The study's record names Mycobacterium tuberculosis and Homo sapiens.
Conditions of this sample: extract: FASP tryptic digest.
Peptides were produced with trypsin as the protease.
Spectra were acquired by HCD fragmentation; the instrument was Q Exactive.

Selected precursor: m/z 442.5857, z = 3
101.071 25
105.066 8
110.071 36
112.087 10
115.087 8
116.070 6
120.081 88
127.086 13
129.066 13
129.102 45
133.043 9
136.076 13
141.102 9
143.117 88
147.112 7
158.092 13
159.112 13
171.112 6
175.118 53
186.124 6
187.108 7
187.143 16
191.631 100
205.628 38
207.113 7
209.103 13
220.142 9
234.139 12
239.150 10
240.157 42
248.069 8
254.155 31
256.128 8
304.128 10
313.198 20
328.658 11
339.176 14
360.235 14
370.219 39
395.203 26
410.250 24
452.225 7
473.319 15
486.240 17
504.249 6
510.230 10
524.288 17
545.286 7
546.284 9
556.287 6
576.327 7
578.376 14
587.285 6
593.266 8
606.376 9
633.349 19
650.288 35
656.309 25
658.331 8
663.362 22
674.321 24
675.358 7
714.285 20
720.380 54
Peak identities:
  175.12 y(1)
  360.24 y(2)
  473.32 y(3)
  633.35 y(4)
  720.38 y(5)
  313.20 b(3)
  410.25 b(4)
  205.63 b(4)++
  254.16 b(5)++
  606.38 b(6)
  158.09 y(1)-NH3
  239.15 b(2)-NH3
  120.08 b(2)-NH3++
  578.38 a(6)
  112.09 imm(R-NH3)
  133.04 imm(C(cam))
Possible peptides:
  VRGPPVSC(+57.02)IK(+57.02)R	good
Mods: carbamidomethylation on C8 and carbamidomethylation on K10; Formula: C56H100N20O15S; Monoisotopic mass: 1324.7398 Da; Mass error: -3.4 ppm; Bond coverage: 8 of 10; Organism: Homo sapiens; Measured neutral mass: 1324.735 Da